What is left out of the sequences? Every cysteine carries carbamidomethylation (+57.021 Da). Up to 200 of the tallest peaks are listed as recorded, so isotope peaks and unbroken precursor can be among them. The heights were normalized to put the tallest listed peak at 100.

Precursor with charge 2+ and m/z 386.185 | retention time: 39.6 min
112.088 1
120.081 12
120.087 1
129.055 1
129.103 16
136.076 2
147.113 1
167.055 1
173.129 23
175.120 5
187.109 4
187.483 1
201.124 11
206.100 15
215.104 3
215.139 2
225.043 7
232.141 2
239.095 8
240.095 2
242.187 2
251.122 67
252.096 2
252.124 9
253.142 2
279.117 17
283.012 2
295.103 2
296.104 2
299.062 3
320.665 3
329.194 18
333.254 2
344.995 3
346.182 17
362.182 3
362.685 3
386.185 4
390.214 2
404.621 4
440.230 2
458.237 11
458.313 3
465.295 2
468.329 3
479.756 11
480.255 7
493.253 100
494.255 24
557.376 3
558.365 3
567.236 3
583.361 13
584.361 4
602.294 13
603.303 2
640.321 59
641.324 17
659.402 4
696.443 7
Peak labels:
112.088  R-NH3 immonium
120.081  F immonium
175.120  y1+
232.141  y2+
251.122  a2+
252.124  a2+ M+1
279.117  b2+
320.665  y5++
346.182  y3+
386.185  prec++
493.253  y4+
494.255  y4+ M+1
640.321  y5+
641.324  y5+ M+1
ID: MFFNGR
How sure: 98%
Modifications: none
Calculated mass: 770.3534 Da
Explained intensity: 58%
Source protein: V-type proton ATPase 116 kDa subunit a 2 (ATP6V0A2, Q9Y487)
Species: Homo sapiens
Precursor neutral mass: 770.355 Da
Residues whose order the peaks leave open: none

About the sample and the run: This sample is of Homo sapiens origin. Digestion protease: trypsin. Precursor fragmentation: HCD.